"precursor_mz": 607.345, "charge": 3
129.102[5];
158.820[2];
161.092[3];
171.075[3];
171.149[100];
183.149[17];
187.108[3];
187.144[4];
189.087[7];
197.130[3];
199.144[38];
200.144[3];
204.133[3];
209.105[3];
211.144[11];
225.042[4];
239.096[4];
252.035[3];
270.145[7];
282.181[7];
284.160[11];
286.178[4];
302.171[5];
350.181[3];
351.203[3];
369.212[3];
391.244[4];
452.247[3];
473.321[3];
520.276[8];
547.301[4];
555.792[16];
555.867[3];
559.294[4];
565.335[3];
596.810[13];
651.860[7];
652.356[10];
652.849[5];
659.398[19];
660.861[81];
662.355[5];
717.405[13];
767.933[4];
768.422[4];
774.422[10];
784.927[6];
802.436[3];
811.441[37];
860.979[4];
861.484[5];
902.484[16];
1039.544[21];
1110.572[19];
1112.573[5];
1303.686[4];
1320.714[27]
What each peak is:
a2+	171.149
y11++	660.861
b2+	199.144
y14++	811.441
y11+	1320.714
y8+	1039.544
y5+	659.398
y9+	1110.572
int. LP-CO	183.149
y9++	555.792
y7+	902.484
y12++	717.405
int. LP	211.144
int. STL-H2O	284.160
y11-NH3++	652.356
y6+	774.422
y8++	520.276
y11-H2O++	651.860
int. PIA	282.181
int. ST	189.087
int. STL	302.171
y1-H2O+	129.102
y15++ isotope	861.484
y13++	767.933
b3+	286.178
y11-NH3+	1303.686
y15++	860.979
int. PIAHQ	547.301
y14-H2O++	802.436
y2-NH3+	187.108
y4+	473.321
int. ST-H2O	171.075
b4-H2O+	369.212
int. ST-CO	161.092
y2+	204.133
int. AH	209.105
Peptide matches:
- VVSTLPIAHQDWLRGK [confident, 99%]
PTMs: none; Formula: C83H134N24O22; Theoretical neutral mass: 1819.0105 Da; Explained intensity: 86%; Cleavages seen: 12 of 15; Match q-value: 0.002; Measured neutral mass: 1819.013 Da; Stretches of unproven order: P6-I7, L13-R14, G15-K16

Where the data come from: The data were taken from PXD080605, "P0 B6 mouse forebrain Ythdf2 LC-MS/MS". The sample: organism: Mus musculus; strain: C57BL/6; material: forebrain; time: postnatal day 0; genotype: wild type; treatment: IgG control pull-down; extract: co-immunoprecipitation, in-gel digest. The digesting enzyme was trypsin. Fragmentation was carried out by HCD, with Q Exactive Plus as the instrument.